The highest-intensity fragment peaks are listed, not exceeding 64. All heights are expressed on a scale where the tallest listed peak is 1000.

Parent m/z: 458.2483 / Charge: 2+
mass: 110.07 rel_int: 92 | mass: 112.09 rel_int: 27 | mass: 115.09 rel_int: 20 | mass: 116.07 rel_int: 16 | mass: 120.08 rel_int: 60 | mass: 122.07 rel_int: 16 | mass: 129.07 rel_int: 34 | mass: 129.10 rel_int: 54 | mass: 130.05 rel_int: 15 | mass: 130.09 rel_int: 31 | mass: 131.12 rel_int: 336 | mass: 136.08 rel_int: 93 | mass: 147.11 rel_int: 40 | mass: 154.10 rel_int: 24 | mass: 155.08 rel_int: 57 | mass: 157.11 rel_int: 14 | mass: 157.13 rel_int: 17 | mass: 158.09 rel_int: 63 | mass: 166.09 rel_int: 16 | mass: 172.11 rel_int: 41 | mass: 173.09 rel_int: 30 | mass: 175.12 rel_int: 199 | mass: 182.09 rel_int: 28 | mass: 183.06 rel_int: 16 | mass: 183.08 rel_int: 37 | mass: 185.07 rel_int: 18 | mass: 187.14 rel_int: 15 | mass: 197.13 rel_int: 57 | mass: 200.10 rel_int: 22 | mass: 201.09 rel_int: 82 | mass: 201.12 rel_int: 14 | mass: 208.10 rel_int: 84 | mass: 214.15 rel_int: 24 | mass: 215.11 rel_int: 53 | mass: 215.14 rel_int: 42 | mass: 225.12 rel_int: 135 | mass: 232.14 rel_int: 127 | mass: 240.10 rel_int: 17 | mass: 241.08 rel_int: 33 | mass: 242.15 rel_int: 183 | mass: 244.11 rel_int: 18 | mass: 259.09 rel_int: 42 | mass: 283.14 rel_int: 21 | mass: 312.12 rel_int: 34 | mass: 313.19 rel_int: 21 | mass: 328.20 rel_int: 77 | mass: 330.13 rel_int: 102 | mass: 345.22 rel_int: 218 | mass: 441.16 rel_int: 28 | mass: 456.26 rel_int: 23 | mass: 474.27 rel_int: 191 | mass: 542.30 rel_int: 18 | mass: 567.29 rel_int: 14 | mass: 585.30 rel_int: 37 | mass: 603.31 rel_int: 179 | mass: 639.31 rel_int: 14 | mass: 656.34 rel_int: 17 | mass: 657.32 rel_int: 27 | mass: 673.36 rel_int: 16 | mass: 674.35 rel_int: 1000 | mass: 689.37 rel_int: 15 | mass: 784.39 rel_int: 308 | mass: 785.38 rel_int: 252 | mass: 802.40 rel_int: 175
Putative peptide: IQAEELGR, probability 90%; alternatively LQAEELGR, probability 10%
PTMs: none
Calculated monoisotopic mass: 914.4821 Da
Precursor error: -0.1 ppm
Bonds covered: 7 of 7
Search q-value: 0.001
Measured neutral mass: 914.482 Da
Residues whose order the peaks leave open: none
Peak identities (best match):
ion	m/z
y(1) +R	175.12
y(2) +G	232.14
y(3) +L	345.22
y(4) +E	474.27
y(5) +E	603.31
y(6) +A	674.35
y(7) +Q	802.40
b(2) +IQ	242.15
b(3) +A	313.19
y(1)-H2O	157.11
y(1)-NH3	158.09
y(2)-NH3	215.11
y(3)-NH3	328.20
y(4)-H2O	456.26
y(5)-H2O	585.30
y(6)-H2O	656.34
y(6)-NH3	657.32
y(7)-H2O	784.39
y(7)-NH3	785.38
b(2)-NH3	225.12
a(2)	214.15
internal-QA-CO	172.11
internal-AE-CO	173.09
internal-AE-H2O	183.08
internal-QA	200.10
internal-AE	201.09
internal-EE-H2O	241.08
internal-EE	259.09
internal-AEE-H2O	312.12
internal-AEE	330.13
imm(R-NH3)	112.09

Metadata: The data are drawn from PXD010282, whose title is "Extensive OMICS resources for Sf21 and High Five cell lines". Organisms in this study: Spodoptera frugiperda and Trichoplusia ni. The digestion used trypsin. Fragment peaks have been charge-reduced to 1+ wherever their charge could be determined.